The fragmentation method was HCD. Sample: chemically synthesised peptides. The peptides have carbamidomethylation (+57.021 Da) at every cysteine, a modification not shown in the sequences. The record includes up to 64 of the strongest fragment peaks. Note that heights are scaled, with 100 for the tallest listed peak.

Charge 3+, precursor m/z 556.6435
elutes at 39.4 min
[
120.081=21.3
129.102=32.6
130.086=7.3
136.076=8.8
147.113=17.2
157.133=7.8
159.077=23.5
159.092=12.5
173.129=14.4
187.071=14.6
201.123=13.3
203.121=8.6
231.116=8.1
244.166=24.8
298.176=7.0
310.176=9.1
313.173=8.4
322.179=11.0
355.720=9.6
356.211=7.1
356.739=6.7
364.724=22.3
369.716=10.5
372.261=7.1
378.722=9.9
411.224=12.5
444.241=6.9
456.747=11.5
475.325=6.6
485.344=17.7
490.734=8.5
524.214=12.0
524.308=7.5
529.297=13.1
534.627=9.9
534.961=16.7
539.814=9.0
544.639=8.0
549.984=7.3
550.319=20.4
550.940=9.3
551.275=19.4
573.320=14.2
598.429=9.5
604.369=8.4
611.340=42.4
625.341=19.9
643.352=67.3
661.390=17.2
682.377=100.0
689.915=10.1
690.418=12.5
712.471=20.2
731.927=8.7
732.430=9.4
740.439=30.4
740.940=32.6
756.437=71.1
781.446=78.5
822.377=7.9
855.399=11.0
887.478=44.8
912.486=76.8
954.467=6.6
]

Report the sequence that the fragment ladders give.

The precursor sits at m/z 556.6435 with charge 3+, so the neutral mass is 1666.909 Da.

y fragments, read from the C-terminus, starting with one water and one proton (19.018):
y1 147.113: +128.095 = K
y2 310.176: +163.063 = Y
y3 411.224: +101.048 = T
y4 524.308: +113.084 = L/I
y5 611.340: +87.032 = S
y6 682.377: +71.037 = A
y7 781.446: +99.069 = V
y8 912.486: +131.040 = M
End of the y ladder to MH+: 755.43 = an open gap

b series, N-terminal end first, starting from the mass of a proton (1.007):
b? 643.352: +642.345 = an open gap
b? 756.437: +113.085 = L/I
b? 887.478: +131.041 = M

So far the sequence reads [gap 642.345]LMVASLTYK, with masses in place of the unread parts. Read L as L or I.

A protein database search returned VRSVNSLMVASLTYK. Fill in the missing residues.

VRSVNS weighs 642.345, for the gap of 642.345.
The peptide's calculated mass is 1666.908 Da.

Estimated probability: 0.99
Peak assignments: 120.081 (b2-17^2), 129.102 (y1-18), 130.086 (y1-17), 136.076 (Imm-Y), 147.113 (y1), 159.077 (int AS), 173.129 (int SL-28), 201.123 (int SL), 203.121 (int MV-28), 231.116 (int MV), 310.176 (y2), 313.173 (b6-18^2), 322.179 (b6^2), 369.716 (b7-18^2), 378.722 (b7^2), 411.224 (y3), 444.241 (b8^2), 456.747 (y8^2), 524.308 (y4), 529.297 (b10^2), 611.340 (y5), 625.341 (b6-18), 643.352 (b6), 682.377 (y6), 756.437 (b7), 781.446 (y7), 887.478 (b8), 912.486 (y8)